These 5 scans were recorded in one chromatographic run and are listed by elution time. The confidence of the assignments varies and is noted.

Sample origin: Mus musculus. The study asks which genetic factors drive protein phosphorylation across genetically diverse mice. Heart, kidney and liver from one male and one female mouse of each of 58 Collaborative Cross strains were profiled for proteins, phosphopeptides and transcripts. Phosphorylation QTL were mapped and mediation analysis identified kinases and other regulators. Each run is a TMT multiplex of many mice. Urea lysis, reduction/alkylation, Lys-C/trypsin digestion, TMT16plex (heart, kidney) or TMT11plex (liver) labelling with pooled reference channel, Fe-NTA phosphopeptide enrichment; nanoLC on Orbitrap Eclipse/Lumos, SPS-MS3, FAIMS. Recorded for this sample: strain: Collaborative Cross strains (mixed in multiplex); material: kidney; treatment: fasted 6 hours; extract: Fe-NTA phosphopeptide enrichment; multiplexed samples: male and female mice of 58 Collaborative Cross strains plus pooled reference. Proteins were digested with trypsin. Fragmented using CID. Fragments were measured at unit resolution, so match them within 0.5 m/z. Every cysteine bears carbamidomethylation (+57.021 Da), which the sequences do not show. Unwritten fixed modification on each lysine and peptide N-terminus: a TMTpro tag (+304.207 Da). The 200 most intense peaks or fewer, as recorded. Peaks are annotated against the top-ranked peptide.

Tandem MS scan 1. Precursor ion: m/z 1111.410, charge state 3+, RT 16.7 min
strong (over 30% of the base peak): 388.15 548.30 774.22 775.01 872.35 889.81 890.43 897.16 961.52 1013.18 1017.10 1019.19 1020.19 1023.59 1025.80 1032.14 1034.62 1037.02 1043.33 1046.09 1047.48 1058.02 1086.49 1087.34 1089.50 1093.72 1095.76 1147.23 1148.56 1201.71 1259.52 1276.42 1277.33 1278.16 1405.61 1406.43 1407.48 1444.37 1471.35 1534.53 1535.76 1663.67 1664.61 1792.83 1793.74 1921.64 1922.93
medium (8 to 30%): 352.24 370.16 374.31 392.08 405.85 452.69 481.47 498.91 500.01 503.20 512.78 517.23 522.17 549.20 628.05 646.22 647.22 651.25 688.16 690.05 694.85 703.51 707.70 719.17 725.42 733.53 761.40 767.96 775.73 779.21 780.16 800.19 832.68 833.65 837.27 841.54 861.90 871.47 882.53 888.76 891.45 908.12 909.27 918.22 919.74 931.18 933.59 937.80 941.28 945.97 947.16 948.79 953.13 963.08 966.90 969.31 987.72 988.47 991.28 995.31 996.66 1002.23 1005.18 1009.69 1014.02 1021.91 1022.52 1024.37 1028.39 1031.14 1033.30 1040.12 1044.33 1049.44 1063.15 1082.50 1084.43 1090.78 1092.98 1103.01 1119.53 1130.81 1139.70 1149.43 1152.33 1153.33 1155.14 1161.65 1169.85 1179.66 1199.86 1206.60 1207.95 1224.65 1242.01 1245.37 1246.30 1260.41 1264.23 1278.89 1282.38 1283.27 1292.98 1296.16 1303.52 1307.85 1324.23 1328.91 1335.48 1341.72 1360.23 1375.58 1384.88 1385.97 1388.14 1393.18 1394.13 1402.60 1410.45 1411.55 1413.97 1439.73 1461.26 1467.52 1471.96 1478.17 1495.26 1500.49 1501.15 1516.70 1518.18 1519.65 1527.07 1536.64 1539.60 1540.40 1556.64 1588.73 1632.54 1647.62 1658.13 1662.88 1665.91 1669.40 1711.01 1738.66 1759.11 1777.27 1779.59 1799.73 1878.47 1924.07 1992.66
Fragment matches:
392.08	y3
779.21	y6
908.12	y7
1152.33	y9
1148.56	b16(2+)
1406.43	b20(2+)
1471.35	b21(2+)
1402.60	b9-18
1153.33	y9 iso1
Proposed peptide: PEDEEEEEEEEEEEDDEEEEEDEE
Estimated confidence: 0.60

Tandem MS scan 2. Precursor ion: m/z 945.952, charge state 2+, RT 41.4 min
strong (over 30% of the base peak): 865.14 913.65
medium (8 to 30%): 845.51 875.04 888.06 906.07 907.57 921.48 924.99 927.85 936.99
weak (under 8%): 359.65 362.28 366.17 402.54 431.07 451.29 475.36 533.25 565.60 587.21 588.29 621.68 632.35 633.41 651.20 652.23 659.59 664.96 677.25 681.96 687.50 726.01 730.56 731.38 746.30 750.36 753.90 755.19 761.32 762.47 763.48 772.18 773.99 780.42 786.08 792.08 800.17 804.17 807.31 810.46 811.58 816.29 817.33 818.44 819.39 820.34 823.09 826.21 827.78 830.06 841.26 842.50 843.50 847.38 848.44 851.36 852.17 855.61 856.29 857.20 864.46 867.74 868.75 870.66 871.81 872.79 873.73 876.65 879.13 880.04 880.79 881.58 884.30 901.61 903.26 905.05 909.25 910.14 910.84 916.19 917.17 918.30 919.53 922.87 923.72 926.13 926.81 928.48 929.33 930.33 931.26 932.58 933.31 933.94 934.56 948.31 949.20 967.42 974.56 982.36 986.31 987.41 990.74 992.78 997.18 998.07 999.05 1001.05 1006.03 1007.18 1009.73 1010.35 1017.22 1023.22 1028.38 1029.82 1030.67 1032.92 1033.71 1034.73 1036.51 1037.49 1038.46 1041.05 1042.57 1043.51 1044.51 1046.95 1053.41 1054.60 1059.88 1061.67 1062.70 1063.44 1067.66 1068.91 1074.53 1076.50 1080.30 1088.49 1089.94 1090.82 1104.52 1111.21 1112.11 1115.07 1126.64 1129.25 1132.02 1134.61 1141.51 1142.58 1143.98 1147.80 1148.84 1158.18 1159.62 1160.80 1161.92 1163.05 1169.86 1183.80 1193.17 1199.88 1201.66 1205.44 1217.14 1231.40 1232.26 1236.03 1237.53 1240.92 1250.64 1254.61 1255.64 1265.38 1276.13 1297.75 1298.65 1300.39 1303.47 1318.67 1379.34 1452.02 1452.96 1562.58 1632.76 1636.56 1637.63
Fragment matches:
651.20	y6
750.36	y7
475.36	b2
659.59	b4
730.56	b5
845.51	b6
974.56	b7
819.39	y8-98
1028.38	y9-18
1063.44	y10-98
1134.61	y11-98
1205.44	y12-98
1318.67	y13-98
1043.51	b8-98
1142.58	b9-98
936.99	parent-18(2+)
652.23	y6 iso1
731.38	b5 iso1
820.34	y8-98 iso1
1044.51	b8-98 iso1
Proposed peptide: GILAADES[+79.9663]VGTM[+15.9949]GNR
Estimated confidence: 0.95

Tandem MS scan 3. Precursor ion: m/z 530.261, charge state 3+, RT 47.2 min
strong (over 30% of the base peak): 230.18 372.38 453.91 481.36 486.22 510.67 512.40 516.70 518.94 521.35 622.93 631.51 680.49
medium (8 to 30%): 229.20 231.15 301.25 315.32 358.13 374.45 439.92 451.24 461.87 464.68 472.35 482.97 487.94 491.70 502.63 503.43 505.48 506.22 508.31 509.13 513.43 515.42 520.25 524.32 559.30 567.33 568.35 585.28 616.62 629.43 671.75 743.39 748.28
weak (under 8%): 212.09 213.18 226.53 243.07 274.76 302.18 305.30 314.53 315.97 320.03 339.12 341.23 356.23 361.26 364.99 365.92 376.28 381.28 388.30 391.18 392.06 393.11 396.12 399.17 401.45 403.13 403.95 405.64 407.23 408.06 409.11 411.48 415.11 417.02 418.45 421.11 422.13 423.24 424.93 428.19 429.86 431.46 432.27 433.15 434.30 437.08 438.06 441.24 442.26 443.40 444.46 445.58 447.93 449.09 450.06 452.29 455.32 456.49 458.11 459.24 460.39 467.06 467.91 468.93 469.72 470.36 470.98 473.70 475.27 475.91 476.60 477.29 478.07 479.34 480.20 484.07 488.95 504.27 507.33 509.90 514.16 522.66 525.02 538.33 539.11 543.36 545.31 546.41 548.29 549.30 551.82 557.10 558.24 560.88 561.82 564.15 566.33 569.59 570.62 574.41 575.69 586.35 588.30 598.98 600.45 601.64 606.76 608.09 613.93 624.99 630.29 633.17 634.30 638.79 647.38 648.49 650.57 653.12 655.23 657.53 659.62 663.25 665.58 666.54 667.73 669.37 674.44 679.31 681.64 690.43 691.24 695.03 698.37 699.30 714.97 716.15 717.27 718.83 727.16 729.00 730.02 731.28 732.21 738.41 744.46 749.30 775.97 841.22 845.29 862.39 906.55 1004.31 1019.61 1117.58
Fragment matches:
230.18	y2
358.13	y3
472.35	y4
585.28	y5
748.28	y6
862.39	y7
376.28	b1
1117.58	b7
559.30	b7(2+)
616.62	b8(2+)
680.49	b9(2+)
629.43	b4-98
743.39	b5-98
372.38	b5-98(2+)
453.91	b6-98(2+)
510.67	b7-98(2+)
567.33	b8-98(2+)
631.51	b9-98(2+)
524.32	parent-18(3+)
630.29	b4-98 iso1
744.46	b5-98 iso1
749.30	y6 iso1
Proposed peptide: AAS[+79.9663]LNYLNQPN
Estimated confidence: 0.90

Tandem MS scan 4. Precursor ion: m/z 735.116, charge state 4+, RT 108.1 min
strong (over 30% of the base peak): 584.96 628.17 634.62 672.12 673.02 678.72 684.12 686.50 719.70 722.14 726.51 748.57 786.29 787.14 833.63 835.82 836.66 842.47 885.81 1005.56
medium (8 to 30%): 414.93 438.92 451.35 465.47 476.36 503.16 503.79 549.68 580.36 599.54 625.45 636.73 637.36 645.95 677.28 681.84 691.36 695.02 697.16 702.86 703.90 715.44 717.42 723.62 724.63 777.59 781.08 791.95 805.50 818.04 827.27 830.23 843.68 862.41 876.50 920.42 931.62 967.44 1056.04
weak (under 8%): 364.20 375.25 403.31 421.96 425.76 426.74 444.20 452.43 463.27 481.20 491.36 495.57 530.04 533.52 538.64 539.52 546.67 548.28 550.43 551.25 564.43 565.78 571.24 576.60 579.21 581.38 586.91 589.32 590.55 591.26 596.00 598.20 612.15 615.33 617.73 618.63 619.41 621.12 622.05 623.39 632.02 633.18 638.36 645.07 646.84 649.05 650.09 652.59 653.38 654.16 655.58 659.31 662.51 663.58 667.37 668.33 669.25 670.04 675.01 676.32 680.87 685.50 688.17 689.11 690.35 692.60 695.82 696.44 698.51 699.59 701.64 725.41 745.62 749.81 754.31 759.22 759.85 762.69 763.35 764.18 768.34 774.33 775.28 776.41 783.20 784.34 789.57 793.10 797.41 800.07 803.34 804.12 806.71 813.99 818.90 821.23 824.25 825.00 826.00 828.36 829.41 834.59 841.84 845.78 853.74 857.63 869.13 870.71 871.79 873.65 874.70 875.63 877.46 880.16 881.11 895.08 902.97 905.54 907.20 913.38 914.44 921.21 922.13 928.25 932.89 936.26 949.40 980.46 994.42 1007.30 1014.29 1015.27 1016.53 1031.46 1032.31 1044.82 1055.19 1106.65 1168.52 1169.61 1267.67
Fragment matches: none
Proposed peptide: unassigned

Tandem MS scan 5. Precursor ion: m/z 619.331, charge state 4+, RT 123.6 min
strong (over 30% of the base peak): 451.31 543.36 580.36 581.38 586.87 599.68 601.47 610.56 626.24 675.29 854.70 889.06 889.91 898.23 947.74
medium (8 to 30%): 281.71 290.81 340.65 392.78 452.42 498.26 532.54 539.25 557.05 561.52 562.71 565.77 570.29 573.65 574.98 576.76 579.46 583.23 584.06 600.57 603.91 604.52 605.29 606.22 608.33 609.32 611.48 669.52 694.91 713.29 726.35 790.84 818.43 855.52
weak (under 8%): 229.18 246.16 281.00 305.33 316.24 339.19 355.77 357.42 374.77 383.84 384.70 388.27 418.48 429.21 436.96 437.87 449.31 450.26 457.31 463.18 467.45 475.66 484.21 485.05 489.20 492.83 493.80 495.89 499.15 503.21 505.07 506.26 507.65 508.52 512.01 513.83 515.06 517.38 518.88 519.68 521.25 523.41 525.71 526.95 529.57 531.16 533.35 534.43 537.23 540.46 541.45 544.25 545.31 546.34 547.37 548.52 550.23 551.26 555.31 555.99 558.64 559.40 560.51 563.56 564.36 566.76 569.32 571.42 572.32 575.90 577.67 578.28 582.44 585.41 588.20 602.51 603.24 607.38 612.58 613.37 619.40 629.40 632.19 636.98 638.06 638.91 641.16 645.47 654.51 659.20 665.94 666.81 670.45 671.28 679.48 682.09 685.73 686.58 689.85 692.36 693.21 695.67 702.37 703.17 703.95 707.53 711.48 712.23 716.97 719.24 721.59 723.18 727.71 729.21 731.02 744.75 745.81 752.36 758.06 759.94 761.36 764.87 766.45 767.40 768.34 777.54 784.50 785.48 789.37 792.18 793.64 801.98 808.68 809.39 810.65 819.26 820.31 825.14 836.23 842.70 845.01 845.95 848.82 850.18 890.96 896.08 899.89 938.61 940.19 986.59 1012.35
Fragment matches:
451.31	y1
580.36	y2
290.81	y2(2+)
694.91	y9(2+)
713.29	b3
599.68	b8(2+)
726.35	b10(2+)
854.70	b12(2+)
898.23	b13(2+)
947.74	b14(2+)
889.06	b13-18(2+)
581.38	y2 iso1
Proposed peptide: FNFASDVIDHWASVEK isolated at M+1
Estimated confidence: 0.99